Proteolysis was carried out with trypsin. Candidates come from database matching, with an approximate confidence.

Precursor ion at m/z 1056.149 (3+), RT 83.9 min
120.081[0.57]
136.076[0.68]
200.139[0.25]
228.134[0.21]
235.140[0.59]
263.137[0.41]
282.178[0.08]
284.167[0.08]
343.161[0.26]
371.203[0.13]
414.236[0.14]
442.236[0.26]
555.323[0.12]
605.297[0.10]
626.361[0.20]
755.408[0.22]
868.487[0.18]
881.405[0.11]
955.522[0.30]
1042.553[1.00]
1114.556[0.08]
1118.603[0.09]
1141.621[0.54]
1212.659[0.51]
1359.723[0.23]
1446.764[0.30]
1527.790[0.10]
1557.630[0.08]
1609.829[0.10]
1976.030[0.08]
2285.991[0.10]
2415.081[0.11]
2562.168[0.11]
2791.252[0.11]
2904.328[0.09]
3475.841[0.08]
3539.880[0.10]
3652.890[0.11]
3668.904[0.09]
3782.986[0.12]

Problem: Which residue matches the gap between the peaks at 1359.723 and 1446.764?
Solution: Observed 87.041, residue mass 87.032, matched to serine (S).

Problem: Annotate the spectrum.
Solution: 284.167 (y2), 371.203 (y3), 442.236 (y4), 555.323 (y5), 626.361 (y6), 755.408 (y7), 868.487 (y8), 955.522 (y9), 1042.553 (y10), 1141.621 (y11), 1212.659 (y12), 1359.723 (y13), 1446.764 (y14), 1609.829 (y15), 2415.081 (y22), 2562.168 (y23), 2791.252 (y25), 2904.328 (y26), 263.137 (b2), 605.297 (b5), 881.405 (b7), 1557.630 (b13), 235.140 (a2), 200.139 (internal LN-CO), 228.134 (internal LN), 343.161 (internal LND), 120.081 (imm. F), 136.076 (imm. Y)

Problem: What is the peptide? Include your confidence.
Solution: YVLNDFESEESDEYSFAVSSLEALASHK
How sure: high, 99%

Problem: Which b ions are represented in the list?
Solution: b2, b5, b7 and b13.